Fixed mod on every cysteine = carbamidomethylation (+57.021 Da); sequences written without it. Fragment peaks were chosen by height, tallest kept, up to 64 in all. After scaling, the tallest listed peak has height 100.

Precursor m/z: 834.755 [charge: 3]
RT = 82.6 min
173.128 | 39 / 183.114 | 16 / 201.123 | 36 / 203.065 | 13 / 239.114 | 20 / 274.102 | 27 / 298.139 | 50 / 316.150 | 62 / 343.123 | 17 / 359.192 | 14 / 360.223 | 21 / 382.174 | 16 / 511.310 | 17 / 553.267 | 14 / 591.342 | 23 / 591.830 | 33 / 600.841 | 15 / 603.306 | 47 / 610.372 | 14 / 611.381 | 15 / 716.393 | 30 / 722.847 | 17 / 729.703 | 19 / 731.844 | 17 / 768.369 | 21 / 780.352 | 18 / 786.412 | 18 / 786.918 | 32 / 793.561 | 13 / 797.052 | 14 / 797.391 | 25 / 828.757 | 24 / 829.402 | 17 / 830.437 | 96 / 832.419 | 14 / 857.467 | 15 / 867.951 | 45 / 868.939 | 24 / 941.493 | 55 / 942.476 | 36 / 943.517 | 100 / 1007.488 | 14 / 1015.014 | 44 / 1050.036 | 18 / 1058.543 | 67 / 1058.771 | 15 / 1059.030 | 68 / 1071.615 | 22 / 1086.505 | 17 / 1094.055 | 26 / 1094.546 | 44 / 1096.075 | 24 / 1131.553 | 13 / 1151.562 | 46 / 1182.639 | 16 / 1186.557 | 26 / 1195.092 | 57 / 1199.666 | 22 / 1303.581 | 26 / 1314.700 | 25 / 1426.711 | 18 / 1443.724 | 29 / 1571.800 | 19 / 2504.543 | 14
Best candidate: LSDASFFYKEDQKLNINENVK
How sure: 0.99
Elemental formula: C112H172N28O37
Theoretical neutral mass: 2501.2438 Da
Intensity explained: 70%
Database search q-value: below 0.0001
Source protein: Glycine--tRNA ligase beta subunit (glyS, A0ABM5LYU8)
Protein positions: 324-344
Measured neutral mass: 2501.243 Da
Interpreted peaks:
ion	m/z
a2	173.13
b2-H2O	183.11
b2	201.12
internal SD	203.07
internal SDA	274.10
b3-H2O	298.14
b3	316.15
y3	360.22
internal SFF	382.17
y10-H2O++	591.34
y10-NH3++	591.83
y5	603.31
y6	716.39
y18+++	729.70
b7	768.37
y13++	786.41
y13++ M+1	786.92
parent-H2O+++	828.76
y7	830.44
y14++	867.95
y15++	941.49
y8	943.52
b17++	1007.49
y16++	1015.01
y17-NH3++	1050.04
y17++	1058.54
y9	1071.62
y18++	1094.06
y19++	1151.56
y10-NH3	1182.64
y20-NH3++	1186.56
y20++	1195.09
y10	1199.67
b11	1303.58
y11	1314.70
y12-NH3	1426.71
y12	1443.72

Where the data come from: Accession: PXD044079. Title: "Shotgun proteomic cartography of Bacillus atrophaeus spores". Organism(s): Bacillus atrophaeus ATCC 9372. Shotgun proteomics was used to catalogue the proteome of Bacillus atrophaeus spores, a biological indicator used to test decontamination procedures. Four spore protein samples were analysed. Conditions of this sample: strain: ATCC 9372; material: spores; extract: SDS-PAGE single band, trypsin digest. Protease used: trypsin. Instrument = Q Exactive HF.